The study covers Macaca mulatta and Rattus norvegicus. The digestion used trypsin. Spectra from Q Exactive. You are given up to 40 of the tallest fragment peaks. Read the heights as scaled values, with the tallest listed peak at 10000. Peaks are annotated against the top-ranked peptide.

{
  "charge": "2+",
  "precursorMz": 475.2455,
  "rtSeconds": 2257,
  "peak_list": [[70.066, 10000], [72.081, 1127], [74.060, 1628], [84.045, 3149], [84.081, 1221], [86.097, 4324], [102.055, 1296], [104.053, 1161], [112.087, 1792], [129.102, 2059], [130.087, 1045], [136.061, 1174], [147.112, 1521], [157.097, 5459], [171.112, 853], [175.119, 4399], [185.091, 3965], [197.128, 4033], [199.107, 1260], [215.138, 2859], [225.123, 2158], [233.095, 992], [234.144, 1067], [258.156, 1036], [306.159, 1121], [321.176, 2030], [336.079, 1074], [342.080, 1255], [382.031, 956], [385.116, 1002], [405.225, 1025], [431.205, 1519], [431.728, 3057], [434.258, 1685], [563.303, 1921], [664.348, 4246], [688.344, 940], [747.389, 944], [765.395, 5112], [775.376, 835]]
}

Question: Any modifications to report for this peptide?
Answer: No, nothing to report.

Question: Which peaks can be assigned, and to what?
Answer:
- imm P, 70.066
- a2, 157.097
- y7, 765.395
- imm L/I, 86.097
- y6, 664.348
- b2, 185.091
- imm E-H2O, 84.045
- y8^2+, 431.728
- y1-H2O, 129.102
- y3, 321.176
- y5, 563.303
- y4, 434.258
- imm T, 74.060
- y1, 147.112
- imm E, 102.055
- int(PT), 199.107
- imm K-NH3, 84.081
- y2, 234.144
- y1-NH3, 130.087
- y7-H2O, 747.389
- int(PT-CO), 171.112

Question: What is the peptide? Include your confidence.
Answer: SPTTELSSK
Conf.: firm

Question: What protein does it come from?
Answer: WAS/WASL-interacting protein family member 3 (Wipf3, Q9Z0G8, Rattus norvegicus), residues 394 to 402; the same sequence is also encoded elsewhere (other genes: 1).

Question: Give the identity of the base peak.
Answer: The peak at m/z 70.066 is the ion imm P, which here means the immonium ion of proline.

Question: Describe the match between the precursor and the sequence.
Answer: theoretical_mz=475.2455; error=+0.1 ppm.